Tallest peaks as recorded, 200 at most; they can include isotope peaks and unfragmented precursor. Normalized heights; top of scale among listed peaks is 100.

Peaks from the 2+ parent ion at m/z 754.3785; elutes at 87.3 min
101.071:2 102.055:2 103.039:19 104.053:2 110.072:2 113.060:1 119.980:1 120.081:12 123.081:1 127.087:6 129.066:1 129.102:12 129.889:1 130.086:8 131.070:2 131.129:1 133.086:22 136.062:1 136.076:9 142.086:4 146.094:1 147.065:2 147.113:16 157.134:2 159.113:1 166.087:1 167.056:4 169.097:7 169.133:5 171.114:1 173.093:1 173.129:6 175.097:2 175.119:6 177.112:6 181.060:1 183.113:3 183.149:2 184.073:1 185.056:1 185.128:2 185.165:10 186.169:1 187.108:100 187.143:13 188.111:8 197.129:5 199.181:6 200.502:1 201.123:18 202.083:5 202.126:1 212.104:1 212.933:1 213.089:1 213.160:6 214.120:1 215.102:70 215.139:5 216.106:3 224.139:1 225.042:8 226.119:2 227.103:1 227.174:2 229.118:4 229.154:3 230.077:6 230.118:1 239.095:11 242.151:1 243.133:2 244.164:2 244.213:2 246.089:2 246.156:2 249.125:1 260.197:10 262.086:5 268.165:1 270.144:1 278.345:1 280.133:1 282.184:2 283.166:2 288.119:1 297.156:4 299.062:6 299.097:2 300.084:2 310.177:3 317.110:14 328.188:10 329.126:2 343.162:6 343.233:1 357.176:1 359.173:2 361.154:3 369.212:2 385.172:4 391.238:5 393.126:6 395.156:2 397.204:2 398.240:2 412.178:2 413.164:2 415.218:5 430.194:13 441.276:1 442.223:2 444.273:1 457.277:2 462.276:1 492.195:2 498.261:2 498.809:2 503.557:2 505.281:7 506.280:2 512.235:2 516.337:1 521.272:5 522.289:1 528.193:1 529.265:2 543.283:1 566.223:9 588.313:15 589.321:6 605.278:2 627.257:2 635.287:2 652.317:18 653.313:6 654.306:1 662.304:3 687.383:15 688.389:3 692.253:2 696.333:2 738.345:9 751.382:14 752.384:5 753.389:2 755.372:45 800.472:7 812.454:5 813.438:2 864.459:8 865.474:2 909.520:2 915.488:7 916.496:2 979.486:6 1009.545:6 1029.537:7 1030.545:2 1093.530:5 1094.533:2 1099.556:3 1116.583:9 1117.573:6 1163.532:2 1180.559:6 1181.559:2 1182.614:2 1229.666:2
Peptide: DVLSNDLVM[Oxidation]NMLK
Estimated confidence: 95%
Alternative assignments: n/a
Calculated mass: 1506.7422 Da
Bond coverage: 11 of 12
Protein: Fructose-1,6-bisphosphatase 1 (FBP1, P09467)
Location: 75-87
Organism: Homo sapiens
Residues whose order the peaks leave open: D1-V2
Peak identities:
imm(M)	104.05
y1-H2O	129.10
y1-NH3	130.09
y1	147.11
internal LS-CO	173.13
internal LS-H2O	183.11
internal SN-H2O	184.07
internal VL-CO	185.17
internal VL-CO iso1	186.17
a2	187.11
a2 iso1	188.11
internal LS	201.12
internal SN	202.08
internal LS iso1	202.13
internal VL	213.16
b2	215.10
b2 iso1	216.11
internal DL	229.12
internal ND	230.08
internal NM	246.09
y2	260.20
internal M[Oxidation]N	262.09
internal SND-H2O	299.10
b3-H2O	310.18
internal SND	317.11
b3	328.19
internal NDL	343.16
internal NML	359.17
internal VM[Oxidation]N	361.15
y3	391.24
internal M[Oxidation]NM	393.13
b4-H2O	397.20
b4	415.22
internal LSND	430.19
internal VM[Oxidation]NM	492.20
y4	505.28
y4 iso1	506.28
b5-NH3	512.24
b5	529.27
y5-CH4SO	588.31
y5-CH4SO iso1	589.32
b6-NH3	627.26
y5-NH3	635.29
y5	652.32
y6-CH4SO	687.38
y6-CH4SO iso1	688.39
y6	751.38
y6 iso1	752.38
y6 iso2	753.39
y7-CH4SO	800.47
y7	864.46
y8	979.49
y9-CH4SO	1029.54
y9-CH4SO iso1	1030.55
y9	1093.53
y9 iso1	1094.53
y10-NH3	1163.53
y10	1180.56
y10 iso1	1181.56

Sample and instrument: The sample was obtained from Homo sapiens. Sample conditions: material: primary macrophages; treatment: uninfected; time: 6 h; extract: phosphopeptide enrichment (iron affinity); method: Q Exactive positive DDA top10 HCD, 110 min gradient. Frag. method: HCD.